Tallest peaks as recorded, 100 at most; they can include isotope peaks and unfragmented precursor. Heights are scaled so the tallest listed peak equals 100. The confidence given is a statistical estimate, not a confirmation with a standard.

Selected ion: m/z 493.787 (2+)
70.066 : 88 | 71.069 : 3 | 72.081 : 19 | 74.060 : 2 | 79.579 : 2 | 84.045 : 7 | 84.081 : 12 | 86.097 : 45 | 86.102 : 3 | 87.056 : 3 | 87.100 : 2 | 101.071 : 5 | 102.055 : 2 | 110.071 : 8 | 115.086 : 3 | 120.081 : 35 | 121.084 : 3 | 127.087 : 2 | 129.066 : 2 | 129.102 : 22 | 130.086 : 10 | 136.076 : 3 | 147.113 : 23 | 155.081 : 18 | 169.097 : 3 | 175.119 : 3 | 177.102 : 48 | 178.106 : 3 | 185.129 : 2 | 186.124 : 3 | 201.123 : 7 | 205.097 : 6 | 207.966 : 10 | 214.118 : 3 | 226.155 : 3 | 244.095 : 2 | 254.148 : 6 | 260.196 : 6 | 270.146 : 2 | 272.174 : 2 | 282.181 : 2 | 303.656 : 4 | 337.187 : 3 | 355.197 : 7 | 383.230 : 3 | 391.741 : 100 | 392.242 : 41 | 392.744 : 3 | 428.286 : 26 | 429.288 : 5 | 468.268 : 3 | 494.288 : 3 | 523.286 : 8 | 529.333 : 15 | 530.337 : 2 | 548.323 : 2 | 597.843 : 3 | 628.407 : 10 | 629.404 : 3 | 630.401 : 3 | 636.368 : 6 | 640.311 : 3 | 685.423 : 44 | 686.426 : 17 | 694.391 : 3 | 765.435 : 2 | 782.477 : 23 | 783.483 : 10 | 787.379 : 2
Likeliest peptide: GFPGVTPALK (confidence 99%)
Chemical formula: C47H75N11O12
Order not shown by the fragments: G1-F2, P7-A8
Annotated peaks:
ion	m/z
P immonium	70.066
P immonium 13C	71.069
V immonium	72.081
T immonium	74.060
K-NH3 immonium	84.081
L/I immonium	86.097
L/I immonium 13C	87.100
F immonium	120.081
F immonium 13C	121.084
internal PG-CO	127.087
y1-H2O	129.102
y1-NH3	130.086
y1	147.113
internal PG	155.081
internal PA	169.097
a2	177.102
a2 13C	178.106
internal AL	185.129
internal VT	201.123
b2	205.097
internal PGV	254.148
y2	260.196
internal TPA	270.146
internal PAL	282.181
internal PGVT	355.197
y8-NH3++	383.230
y8++	391.741
y8++ 13C	392.242
y8++ 13C2	392.744
y4	428.286
y4 13C	429.288
internal PGVTPA	523.286
y5	529.333
y5 13C	530.337
y6	628.407
y6 13C	629.404
y7	685.423
y7 13C	686.426
y8	782.477
y8 13C	783.483

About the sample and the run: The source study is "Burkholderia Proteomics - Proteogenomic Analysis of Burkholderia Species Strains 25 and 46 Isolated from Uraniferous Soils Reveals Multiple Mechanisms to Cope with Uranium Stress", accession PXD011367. The sample comes from Burkholderia sp. H5.7(2011). Conditions of this sample: strain: SRS-46; genome: SAMN08567954; material: cells; treatment: untreated (no uranium); dose: 0 µM uranium; time: 1 day; medium: 4 M medium with 0.04% yeast extract. Digestion of the proteins employed trypsin. Instrument of acquisition: Q Exactive.